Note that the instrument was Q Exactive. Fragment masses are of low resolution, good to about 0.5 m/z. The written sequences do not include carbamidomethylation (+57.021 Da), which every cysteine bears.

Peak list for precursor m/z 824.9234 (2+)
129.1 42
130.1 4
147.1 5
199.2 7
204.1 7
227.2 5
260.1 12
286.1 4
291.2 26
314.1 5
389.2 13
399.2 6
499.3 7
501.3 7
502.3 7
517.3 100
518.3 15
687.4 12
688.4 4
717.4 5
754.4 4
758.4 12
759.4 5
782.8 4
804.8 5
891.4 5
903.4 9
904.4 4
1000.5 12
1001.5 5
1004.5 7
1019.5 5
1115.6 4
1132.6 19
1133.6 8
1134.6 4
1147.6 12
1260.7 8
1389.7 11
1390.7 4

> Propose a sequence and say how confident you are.
[+42.0106]-QTETFELQLEQLK - high / SASQSSLDKLDQELK - very low

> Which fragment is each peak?
m/z 147.1: y1
m/z 260.1: y2
m/z 517.3: y4
m/z 758.4: y6
m/z 1000.5: y8
m/z 1147.6: y9
m/z 502.3: b4
m/z 891.4: b7
m/z 1019.5: b8
m/z 1132.6: b9
m/z 1389.7: b11
m/z 129.1: y1-H2O
m/z 499.3: y4-H2O
m/z 1115.6: b9-NH3
m/z 518.3: y4 iso1
m/z 759.4: y6 iso1
m/z 1133.6: b9 iso1
m/z 1390.7: b11 iso1

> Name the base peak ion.
m/z 517.3 represents y4, namely the last 4 residues (EQLK), charge 1+.

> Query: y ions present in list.
y1, y2, y4, y6, y8 and y9.

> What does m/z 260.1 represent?
The ion y2 accounts for m/z 260.1: the last 2 residues (LK), charge 1+.

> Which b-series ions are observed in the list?
b4, b7, b8, b9 and b11.